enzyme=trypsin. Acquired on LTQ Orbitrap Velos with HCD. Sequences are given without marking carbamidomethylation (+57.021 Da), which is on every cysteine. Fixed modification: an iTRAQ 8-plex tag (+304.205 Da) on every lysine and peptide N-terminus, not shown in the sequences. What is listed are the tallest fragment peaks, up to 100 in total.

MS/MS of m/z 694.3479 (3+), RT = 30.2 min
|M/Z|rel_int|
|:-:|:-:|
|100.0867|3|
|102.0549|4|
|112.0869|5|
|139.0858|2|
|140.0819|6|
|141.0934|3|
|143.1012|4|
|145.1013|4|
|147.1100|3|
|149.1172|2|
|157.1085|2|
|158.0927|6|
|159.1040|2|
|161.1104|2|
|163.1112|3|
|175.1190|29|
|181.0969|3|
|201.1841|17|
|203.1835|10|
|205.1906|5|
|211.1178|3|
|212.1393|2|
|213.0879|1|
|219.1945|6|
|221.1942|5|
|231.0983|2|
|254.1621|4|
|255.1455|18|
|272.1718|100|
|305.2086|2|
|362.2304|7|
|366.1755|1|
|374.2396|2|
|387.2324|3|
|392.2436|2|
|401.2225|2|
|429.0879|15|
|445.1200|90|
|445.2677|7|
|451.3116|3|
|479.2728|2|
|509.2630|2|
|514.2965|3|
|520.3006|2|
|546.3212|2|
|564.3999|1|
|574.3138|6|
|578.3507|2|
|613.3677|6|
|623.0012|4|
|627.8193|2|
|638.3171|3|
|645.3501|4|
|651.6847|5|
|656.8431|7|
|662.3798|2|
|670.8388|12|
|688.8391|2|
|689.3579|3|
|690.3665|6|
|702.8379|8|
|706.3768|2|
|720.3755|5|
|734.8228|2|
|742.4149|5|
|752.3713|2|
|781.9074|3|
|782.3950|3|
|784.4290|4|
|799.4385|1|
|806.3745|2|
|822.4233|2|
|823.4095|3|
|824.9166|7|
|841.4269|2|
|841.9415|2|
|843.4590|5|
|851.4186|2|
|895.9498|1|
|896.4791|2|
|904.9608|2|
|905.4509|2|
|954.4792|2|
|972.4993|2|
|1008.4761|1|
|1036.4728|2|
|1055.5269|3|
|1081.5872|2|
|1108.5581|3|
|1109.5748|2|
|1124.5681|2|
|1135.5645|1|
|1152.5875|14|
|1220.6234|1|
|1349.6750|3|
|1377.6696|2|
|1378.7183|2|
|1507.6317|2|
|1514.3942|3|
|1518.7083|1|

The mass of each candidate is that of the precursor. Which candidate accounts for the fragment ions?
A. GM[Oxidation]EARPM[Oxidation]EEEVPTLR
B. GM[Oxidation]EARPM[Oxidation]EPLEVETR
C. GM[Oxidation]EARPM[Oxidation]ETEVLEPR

Candidate C. Count of matched b and y ions: 7 for A, 7 for B and 14 for C.

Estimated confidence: 0.99
Ions assigned:
175.1190: y1+
272.1718: y2+
401.2225: y3+
514.2965: y4+
613.3677: y5+
742.4149: y6+
843.4590: y7+
972.4993: y8+
362.2304: b1+
509.2630: b2+
638.3171: b3+
1109.5748: b7+
734.8228: b10++
905.4509: b13++
157.1085: y1-H2O+
158.0927: y1-NH3+
254.1621: y2-H2O+
255.1455: y2-NH3+
954.4792: y8-H2O+
1055.5269: y9-CH4SO+
1152.5875: y10-CH4SO+
851.4186: y14-H2O++
445.2677: b2-CH4SO+
574.3138: b3-CH4SO+
645.3501: b4-CH4SO+
102.0549: imm. E
112.0869: imm. R-NH3
305.2086: cleaved tag